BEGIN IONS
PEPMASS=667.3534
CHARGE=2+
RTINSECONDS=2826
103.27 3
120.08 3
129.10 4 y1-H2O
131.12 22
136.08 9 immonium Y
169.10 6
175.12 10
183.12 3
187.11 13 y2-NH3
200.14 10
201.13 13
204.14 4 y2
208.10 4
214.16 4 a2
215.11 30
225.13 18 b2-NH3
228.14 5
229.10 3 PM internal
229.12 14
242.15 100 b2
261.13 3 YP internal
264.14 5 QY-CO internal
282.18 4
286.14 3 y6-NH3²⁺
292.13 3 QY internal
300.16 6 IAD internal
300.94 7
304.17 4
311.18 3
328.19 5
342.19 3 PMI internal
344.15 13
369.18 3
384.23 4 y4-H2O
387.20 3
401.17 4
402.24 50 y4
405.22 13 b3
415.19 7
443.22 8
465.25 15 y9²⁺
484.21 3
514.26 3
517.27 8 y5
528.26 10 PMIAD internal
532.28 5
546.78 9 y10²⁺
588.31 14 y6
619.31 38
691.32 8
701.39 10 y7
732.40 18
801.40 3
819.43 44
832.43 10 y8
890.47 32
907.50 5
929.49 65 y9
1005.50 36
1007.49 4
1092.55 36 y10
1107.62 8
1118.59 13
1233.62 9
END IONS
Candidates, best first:
  IQYPMIADPTGK: firm, 99%
Modified residues: none
Formula: C60H96N14O18S
Precursor error: +13.1 ppm
Intensity explained: 50%
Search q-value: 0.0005
Source protein: Alkyl hydroperoxide reductase C (ahpC, A0A2R8A3S0)
Position in protein: 92-103
Taxon: Carnobacterium divergens

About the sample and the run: Conditions of this sample: material: bacterial cells; medium: meat simulation medium; time: exponential growth phase. Enzyme used for proteolysis: trypsin. The instrument was Q Exactive HF-X, and the fragmentation method was HCD.